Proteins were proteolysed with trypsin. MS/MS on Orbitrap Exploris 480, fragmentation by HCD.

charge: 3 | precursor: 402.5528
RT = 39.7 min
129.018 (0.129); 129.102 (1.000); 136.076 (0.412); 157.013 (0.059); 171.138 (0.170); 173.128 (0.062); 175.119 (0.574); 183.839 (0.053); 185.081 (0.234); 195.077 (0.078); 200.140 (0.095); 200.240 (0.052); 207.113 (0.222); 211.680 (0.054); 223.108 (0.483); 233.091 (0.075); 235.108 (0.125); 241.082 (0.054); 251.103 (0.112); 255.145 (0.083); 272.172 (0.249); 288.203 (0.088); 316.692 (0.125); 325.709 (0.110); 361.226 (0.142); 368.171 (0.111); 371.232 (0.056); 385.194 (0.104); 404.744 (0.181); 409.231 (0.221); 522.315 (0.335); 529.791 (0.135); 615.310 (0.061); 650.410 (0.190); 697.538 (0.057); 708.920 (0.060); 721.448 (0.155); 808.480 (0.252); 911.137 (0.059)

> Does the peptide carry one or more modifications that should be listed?
No reportable modification.

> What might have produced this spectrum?
* FSYSAKIHPR - 99%

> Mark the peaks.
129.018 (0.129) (?); 129.102 (1.000) (?); 136.076 (0.412) (Imm-Y); 157.013 (0.059) (?); 171.138 (0.170) (?); 173.128 (0.062) (?); 175.119 (0.574) (y1); 183.839 (0.053) (?); 185.081 (0.234) (?); 195.077 (0.078) (?); 200.140 (0.095) (internal AK); 200.240 (0.052) (?); 207.113 (0.222) (a2); 211.680 (0.054) (?); 223.108 (0.483) (internal SY-CO); 233.091 (0.075) (internal SY-H2O); 235.108 (0.125) (b2); 241.082 (0.054) (?); 251.103 (0.112) (internal SY); 255.145 (0.083) (y2-NH3); 272.172 (0.249) (y2); 288.203 (0.088) (?); 316.692 (0.125) (?); 325.709 (0.110) (y5^2); 361.226 (0.142) (y6^2); 368.171 (0.111) (?); 371.232 (0.056) (?); 385.194 (0.104) (?); 404.744 (0.181) (y7^2); 409.231 (0.221) (y3); 522.315 (0.335) (y4); 529.791 (0.135) (y9^2); 615.310 (0.061) (?); 650.410 (0.190) (y5); 697.538 (0.057) (?); 708.920 (0.060) (?); 721.448 (0.155) (y6); 808.480 (0.252) (y7); 911.137 (0.059) (?)